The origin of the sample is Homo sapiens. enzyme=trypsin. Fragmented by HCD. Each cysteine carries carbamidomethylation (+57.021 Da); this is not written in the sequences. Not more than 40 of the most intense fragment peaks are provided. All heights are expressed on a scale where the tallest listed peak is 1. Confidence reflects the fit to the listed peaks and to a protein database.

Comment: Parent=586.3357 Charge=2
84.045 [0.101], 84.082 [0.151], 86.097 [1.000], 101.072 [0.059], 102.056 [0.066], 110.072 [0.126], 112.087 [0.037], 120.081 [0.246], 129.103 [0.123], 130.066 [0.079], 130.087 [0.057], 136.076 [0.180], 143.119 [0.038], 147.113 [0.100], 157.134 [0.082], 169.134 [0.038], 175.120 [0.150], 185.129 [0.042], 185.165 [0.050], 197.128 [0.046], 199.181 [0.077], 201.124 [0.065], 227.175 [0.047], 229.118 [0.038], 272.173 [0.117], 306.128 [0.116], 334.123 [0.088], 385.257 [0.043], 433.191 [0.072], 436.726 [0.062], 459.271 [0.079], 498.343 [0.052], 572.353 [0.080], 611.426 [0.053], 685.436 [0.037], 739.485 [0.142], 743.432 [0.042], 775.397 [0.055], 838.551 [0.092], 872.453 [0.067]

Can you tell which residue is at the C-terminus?
Arginine, i.e. R.

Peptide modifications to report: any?
Yes, the peptide carries oxidation on M1.

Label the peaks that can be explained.
175.120 is y1 +R, 272.173 is y2 +P, 385.257 is y3 +I, 498.343 is y4 +L, 611.426 is y5 +L, 739.485 is y6 +Q, 838.551 is y7 +V, 334.123 is b2 +M[Oxidation]W, 433.191 is b3 +V, 306.128 is a2, 199.181 is internal LL-CO, 227.175 is internal LL, 84.045 is immonium Q-NH3, 86.097 is immonium L/I, 101.072 is immonium Q, 112.087 is immonium R-NH3

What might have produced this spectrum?
M[Oxidation]WVQLLIPR
Posterior probability: 99%

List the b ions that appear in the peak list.
b2 and b3.

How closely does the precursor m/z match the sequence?
Calculated m/z 586.3364 implies an error of -1.3 ppm.

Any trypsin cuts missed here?
None.

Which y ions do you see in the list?
y1, y2, y3, y4, y5, y6 and y7.